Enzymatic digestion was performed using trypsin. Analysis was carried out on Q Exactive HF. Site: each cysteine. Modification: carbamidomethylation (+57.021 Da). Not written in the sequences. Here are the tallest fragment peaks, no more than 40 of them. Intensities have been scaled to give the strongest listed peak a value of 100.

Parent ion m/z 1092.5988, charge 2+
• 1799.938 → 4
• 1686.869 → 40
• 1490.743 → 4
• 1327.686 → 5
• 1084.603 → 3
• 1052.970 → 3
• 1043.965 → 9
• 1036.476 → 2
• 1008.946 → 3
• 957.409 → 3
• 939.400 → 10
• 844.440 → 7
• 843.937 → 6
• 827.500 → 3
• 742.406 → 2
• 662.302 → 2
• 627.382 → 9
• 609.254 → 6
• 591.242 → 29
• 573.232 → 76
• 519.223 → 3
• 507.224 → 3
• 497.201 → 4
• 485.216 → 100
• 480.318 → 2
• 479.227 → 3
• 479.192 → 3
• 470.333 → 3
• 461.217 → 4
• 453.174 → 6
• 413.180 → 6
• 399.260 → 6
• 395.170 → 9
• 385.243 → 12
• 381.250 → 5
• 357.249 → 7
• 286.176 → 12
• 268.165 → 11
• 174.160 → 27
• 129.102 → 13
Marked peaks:
y5	627.382
y7	827.500
y9	1084.603
y11	1327.686
y12	1490.743
y14	1686.869
y14++	843.937
y15	1799.938
b3	286.176
b4	385.243
b3-H2O	268.165
b5-H2O	480.318
a4	357.249
SVVI internal	399.260
y14++ isotope	844.440
Candidates, best first:
1. VSVVIPVYNEQESLPELIR, 0.90
Elemental formula: C99H162N24O31
Monoisotopic mass: 2183.1838 Da
Mass error: -0.3 ppm
Share of listed intensity explained: 28%
Backbone bonds with an ion: 8 of 18
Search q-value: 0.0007
Precursor neutral mass: 2183.183 Da